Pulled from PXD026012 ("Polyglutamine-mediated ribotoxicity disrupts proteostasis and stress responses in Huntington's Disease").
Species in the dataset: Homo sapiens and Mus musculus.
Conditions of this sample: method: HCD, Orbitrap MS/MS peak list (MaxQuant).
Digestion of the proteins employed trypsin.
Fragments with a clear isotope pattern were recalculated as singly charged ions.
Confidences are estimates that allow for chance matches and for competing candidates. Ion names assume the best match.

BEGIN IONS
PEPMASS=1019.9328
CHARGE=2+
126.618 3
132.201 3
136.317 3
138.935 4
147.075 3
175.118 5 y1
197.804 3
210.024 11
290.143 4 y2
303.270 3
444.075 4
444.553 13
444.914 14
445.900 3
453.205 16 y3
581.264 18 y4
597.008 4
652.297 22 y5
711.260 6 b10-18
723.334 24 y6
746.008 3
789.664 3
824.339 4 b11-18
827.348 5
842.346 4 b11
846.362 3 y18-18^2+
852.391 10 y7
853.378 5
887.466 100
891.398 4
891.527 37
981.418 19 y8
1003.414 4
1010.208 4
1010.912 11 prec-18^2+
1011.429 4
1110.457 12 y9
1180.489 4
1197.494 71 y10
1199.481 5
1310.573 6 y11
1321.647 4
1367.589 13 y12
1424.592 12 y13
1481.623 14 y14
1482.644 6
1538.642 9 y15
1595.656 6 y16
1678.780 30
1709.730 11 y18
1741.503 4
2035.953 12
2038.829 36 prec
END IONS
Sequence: EEAGGGGGGGISEEEAAQYDR, probability 99%
Modified residues: none
Calculated monoisotopic mass: 2037.8512 Da
Share of listed intensity explained: 52%
Source protein: SUMO-activating enzyme subunit 1 (Sae1, Q9R1T2)
Position in protein: 5-25